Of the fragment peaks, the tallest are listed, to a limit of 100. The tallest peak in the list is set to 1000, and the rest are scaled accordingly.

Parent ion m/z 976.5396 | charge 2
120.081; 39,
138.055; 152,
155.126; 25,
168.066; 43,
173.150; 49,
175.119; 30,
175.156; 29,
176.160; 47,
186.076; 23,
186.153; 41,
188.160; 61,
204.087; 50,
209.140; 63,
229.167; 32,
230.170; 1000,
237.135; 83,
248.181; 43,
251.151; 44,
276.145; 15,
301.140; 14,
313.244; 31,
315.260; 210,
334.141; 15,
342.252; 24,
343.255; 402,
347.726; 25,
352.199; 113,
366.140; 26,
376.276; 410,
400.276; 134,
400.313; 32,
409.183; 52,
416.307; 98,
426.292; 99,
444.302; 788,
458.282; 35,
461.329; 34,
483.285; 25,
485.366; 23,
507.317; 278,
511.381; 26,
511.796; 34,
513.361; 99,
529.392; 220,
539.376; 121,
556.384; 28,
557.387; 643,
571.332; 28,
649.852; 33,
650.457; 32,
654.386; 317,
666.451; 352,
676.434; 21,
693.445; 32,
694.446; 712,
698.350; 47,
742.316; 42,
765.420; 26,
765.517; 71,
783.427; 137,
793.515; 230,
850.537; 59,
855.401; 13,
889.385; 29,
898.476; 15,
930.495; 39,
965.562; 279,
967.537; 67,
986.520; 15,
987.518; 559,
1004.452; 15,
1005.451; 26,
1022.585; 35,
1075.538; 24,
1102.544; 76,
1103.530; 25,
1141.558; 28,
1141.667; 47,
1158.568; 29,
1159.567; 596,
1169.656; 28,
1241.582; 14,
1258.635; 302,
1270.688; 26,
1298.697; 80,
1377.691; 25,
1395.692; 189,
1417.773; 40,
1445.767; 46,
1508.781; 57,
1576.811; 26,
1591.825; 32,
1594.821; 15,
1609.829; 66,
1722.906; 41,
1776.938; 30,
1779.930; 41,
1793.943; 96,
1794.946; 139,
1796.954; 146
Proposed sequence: (tmt)-LTLHVGDGFEFMK(tmt) - 0.99
Mods: a TMT 6/10/11-plex tag on the N-terminus and a TMT 6/10/11-plex tag on K13 | Precursor mass error: +0.2 ppm | Explained intensity: 82% | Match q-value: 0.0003 | From protein: Spermidine synthase (SRM, P19623) | Location: 149-161 | Organism: Homo sapiens | Observed mass: 1951.065 Da | Residues whose order the peaks leave open: none
Annotated peaks:
  376.276 y1
  507.317 y2
  654.386 y3
  783.427 y4
  930.495 y5
  987.518 y6
  1102.544 y7
  1159.567 y8
  1258.635 y9
  1395.692 y10
  698.350 y10^2
  1508.781 y11
  1609.829 y12
  343.255 b1
  444.302 b2
  557.387 b3
  694.446 b4
  793.515 b5
  850.537 b6
  965.562 b7
  483.285 b7^2
  1022.585 b8
  511.796 b8^2
  1169.656 b9
  1298.697 b10
  649.852 b10^2
  1445.767 b11
  1576.811 b12
  765.420 y4-18
  1141.558 y8-18
  1377.691 y10-18
  1591.825 y12-18
  426.292 b2-18
  539.376 b3-18
  676.434 b4-18
  315.260 a1
  416.307 a2
  529.392 a3
  666.451 a4
  765.517 a5
  1417.773 a11
  967.537 prec-18^2
  209.140 internal HV-28
  237.135 internal HV
  251.151 internal LH
  334.141 internal GFE
  352.199 internal TLH
  409.183 internal HVGD
  120.081 imm(F)
  230.170 cleaved tag

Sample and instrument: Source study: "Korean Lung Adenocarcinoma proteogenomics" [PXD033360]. The origin of the sample is Homo sapiens. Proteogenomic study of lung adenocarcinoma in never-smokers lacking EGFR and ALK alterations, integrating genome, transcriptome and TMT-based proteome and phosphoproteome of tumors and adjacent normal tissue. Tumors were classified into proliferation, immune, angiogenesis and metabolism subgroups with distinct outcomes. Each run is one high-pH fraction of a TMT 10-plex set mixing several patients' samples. Enzymatic digestion was performed using trypsin. The mass spectrometer used was Q Exactive, with HCD as the fragmentation method.